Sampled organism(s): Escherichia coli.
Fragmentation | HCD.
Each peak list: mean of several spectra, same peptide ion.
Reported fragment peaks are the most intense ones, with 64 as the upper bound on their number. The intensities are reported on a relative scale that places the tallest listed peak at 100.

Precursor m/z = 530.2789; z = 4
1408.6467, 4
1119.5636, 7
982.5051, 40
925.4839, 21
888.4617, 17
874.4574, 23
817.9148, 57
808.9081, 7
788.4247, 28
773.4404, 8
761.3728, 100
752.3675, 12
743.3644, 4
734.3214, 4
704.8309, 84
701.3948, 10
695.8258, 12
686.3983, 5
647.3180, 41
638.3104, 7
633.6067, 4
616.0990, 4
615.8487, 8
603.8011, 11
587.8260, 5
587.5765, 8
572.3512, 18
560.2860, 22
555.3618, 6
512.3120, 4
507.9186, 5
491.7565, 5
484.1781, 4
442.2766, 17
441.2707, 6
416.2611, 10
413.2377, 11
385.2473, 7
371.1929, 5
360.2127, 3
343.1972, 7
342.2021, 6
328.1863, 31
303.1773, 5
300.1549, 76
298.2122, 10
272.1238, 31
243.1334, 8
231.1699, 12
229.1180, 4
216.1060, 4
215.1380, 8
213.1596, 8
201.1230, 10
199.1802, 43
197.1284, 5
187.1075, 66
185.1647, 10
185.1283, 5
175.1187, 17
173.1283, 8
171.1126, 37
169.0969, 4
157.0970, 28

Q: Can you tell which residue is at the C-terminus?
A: Arginine [R].

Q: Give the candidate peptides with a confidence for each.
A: GVDVLLIDSSHGHSEGVLQR
Match confidence: 0.99

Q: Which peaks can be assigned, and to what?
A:
m/z 761.3728: y14++
m/z 704.8309: y13++
m/z 817.9148: y15++
m/z 647.3180: y12++
m/z 982.5051: y9
m/z 272.1238: b3
m/z 328.1863: DVL internal
m/z 788.4247: y7
m/z 157.0970: b2
m/z 874.4574: y16++
m/z 560.2860: y10++
m/z 925.4839: y8
m/z 572.3512: y5
m/z 175.1187: y1
m/z 752.3675: y14-H2O++
m/z 695.8258: y13-H2O++
m/z 603.8011: y11++
m/z 185.1647: VL-CO internal
m/z 701.3948: y6
m/z 416.2611: y3
m/z 201.1230: ID-CO internal
m/z 213.1596: VL internal
m/z 638.3104: y12-H2O++
m/z 1119.5636: y10
m/z 343.1972: a4
m/z 808.9081: y15-H2O++
m/z 342.2021: LID internal
m/z 441.2707: DVLL internal
m/z 371.1929: b4
m/z 491.7565: y9++
m/z 507.9186: y14+++
m/z 303.1773: y2
m/z 229.1180: ID internal
m/z 1408.6467: y13

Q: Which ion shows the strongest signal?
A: Ion: y14++. m/z: 761.3728. Corresponds to the last 14 residues (IDSSHGHSEGVLQR), charge 2+.

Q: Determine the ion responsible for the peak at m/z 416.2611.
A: The identity of the m/z 416.2611 peak is y3: the last 3 residues (LQR), charge 1+.

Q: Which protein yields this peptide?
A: Inosine-5'-monophosphate dehydrogenase (guaB, P0ADG7), residues 241 to 260.

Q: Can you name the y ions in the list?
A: y1, y2, y3, y5, y6, y7, y8, y9, y10, y11, y12, y13, y14, y15 and y16.